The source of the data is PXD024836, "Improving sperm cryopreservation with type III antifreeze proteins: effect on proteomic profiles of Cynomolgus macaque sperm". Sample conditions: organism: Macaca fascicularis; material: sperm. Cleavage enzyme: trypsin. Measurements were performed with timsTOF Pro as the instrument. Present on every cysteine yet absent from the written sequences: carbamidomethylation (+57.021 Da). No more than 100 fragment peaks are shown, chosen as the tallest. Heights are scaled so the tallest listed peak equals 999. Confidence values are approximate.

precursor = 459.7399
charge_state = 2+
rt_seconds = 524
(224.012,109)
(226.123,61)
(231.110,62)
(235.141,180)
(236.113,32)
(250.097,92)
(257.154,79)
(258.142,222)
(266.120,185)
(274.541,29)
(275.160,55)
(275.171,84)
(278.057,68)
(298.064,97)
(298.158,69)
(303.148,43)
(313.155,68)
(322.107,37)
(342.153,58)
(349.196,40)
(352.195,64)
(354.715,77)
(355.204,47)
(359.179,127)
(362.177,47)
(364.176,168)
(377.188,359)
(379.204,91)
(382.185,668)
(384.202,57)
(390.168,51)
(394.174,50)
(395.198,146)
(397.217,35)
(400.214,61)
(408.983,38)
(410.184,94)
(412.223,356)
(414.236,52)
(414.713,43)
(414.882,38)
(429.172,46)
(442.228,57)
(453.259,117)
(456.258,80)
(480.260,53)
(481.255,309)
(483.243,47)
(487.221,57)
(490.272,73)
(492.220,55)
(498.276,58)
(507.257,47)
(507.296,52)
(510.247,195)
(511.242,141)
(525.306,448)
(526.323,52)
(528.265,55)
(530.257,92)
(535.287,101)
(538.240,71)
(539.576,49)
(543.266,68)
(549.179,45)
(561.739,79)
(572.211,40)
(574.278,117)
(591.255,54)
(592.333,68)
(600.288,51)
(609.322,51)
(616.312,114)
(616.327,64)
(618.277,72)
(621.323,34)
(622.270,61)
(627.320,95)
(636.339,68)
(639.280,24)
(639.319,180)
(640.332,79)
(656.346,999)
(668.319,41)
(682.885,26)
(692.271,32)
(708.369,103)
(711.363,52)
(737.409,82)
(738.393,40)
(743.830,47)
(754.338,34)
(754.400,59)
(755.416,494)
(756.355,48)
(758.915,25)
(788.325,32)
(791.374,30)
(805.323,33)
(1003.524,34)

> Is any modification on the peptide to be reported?
The answer is no.

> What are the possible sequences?
1) YVMLHQK (0.99)

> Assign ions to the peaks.
656.35: y5, 382.19: int. MLH, 755.42: y6, 525.31: y4, 412.22: y3, 481.26: int. VMLH, 258.14: y2-NH3, 235.14: a2, 639.32: y5-NH3, 395.20: y3-NH3, 379.20: int. LHQ, 275.17: y2, 507.30: y4-H2O, 394.17: b3, 507.26: b4, 738.39: y6-NH3

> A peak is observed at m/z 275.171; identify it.
Ion: y2. m/z: 275.171. Corresponds to the last 2 residues (QK), charge 1+.